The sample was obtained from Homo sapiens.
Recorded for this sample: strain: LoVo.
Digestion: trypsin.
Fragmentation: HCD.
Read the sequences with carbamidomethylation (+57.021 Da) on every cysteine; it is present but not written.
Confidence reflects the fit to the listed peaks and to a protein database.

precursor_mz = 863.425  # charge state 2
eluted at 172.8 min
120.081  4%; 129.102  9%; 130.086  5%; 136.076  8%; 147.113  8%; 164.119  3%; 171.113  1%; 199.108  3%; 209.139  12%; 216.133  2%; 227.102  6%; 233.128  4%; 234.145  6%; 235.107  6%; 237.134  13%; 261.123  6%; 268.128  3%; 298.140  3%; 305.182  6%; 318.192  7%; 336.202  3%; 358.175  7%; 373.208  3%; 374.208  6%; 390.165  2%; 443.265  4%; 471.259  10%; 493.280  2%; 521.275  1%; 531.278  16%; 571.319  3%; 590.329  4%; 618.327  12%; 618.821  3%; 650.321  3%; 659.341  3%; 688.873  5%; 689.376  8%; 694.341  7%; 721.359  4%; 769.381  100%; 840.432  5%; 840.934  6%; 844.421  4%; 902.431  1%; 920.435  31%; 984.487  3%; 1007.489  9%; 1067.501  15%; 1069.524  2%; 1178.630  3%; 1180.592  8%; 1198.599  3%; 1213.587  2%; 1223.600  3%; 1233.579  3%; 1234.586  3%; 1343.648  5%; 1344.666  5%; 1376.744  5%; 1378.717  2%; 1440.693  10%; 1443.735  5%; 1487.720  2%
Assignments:
* 147.113 = y1 +K
* 234.145 = y2 +S
* 305.182 = y3 +A
* 531.278 = y5 +PE
* 694.341 = y6 +Y
* 920.435 = y8 +PE
* 1067.501 = y9 +F
* 1180.592 = y10 +L
* 1343.648 = y11 +Y
* 1440.693 = y12 +P
* 769.381 = y13^2+ +P
* 659.341 = b6
* 129.102 = y1-H2O
* 130.086 = y1-NH3
* 216.133 = y2-H2O
* 902.431 = y8-H2O
* 268.128 = b3-H2O
* 171.113 = int TP-CO
* 199.108 = int TP
* 227.102 = int PE
* 233.128 = int PY-CO
* 261.123 = int PY
* 298.140 = int PEA
* 358.175 = int PPY
* 374.208 = int PYL
* 390.165 = int PEY
* 471.259 = int PPYL
* 521.275 = int PYLF
* 618.327 = int PPYLF
* 120.081 = immonium F
* 136.076 = immonium Y
Likeliest peptide: STPPYLFPEYPEASK (prob. 0.99)
PTMs: none; Molecular formula: C82H116N16O25; Calculated monoisotopic mass: 1724.8298 Da; Intensity explained: 67%; Organism: Homo sapiens